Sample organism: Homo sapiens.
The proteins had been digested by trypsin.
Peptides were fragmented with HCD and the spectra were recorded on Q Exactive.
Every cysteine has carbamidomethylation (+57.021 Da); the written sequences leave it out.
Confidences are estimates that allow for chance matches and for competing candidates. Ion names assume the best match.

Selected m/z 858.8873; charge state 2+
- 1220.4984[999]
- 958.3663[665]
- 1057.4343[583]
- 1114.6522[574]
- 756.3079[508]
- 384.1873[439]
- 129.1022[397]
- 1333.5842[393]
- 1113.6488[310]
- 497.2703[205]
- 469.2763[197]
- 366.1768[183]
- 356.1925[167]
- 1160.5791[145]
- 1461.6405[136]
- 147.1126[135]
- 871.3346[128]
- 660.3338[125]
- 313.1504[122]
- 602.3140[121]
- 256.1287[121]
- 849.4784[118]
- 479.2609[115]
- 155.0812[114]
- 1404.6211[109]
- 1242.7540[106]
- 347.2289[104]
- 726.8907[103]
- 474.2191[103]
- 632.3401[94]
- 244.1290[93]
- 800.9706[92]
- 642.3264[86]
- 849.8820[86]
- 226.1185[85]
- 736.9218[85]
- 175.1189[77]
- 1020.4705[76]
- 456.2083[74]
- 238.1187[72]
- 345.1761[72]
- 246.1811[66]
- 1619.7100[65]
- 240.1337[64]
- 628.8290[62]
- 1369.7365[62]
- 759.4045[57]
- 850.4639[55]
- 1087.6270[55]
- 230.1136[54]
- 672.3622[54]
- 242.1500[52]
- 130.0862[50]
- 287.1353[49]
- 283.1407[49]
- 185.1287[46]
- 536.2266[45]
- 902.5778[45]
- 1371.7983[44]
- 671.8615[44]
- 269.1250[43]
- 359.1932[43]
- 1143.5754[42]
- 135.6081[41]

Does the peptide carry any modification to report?
The answer is no.

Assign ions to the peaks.
175.1189 y(1), 536.2266 y(4), 756.3079 y(6), 871.3346 y(7), 958.3663 y(8), 1057.4343 y(9), 1220.4984 y(10), 1333.5842 y(11), 1404.6211 y(12), 1461.6405 y(13), 1619.7100 y(15), 155.0812 b(2), 256.1287 b(3), 313.1504 b(4), 384.1873 b(5), 497.2703 b(6), 660.3338 b(7), 759.4045 b(8), 238.1187 b(3)-H2O, 366.1768 b(5)-H2O, 479.2609 b(6)-H2O, 642.3264 b(7)-H2O, 356.1925 a(5), 469.2763 a(6), 632.3401 a(7), 849.8820 p-H2O(2+), 185.1287 internal-AI, 230.1136 internal-TGA, 242.1500 internal-GAI, 287.1353 internal-GTGA

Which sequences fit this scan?
PGTGAIYVSDGYCNSR (confident)

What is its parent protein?
Peptidyl-glycine alpha-amidating monooxygenase (PAM, P19021), residues 640 to 655.